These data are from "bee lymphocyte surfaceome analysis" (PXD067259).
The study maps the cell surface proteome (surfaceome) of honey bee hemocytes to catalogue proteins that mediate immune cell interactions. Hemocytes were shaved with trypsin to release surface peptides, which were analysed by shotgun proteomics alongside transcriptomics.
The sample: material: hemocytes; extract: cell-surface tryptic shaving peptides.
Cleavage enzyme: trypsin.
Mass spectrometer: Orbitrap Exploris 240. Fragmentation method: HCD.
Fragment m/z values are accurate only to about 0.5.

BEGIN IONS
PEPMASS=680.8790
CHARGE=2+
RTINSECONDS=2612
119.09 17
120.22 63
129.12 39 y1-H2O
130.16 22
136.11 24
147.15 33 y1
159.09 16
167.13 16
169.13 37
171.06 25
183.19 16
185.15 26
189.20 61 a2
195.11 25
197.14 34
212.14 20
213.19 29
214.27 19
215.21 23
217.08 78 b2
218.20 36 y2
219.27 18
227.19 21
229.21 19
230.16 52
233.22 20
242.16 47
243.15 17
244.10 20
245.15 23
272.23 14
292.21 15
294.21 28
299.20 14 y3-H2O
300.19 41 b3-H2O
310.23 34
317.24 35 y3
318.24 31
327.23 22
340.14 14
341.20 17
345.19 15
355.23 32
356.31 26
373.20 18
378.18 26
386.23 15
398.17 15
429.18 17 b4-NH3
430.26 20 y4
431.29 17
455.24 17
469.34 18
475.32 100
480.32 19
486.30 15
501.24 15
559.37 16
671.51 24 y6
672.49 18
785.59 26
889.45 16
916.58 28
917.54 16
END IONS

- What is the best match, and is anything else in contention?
  SETQMLLQIVAK
How sure: 99%

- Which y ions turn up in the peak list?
  y1, y2, y3, y4 and y6.

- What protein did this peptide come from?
  Heat shock protein 75 kDa, mitochondrial (LOC550968, A0A7M7RA97), residues 81 to 92.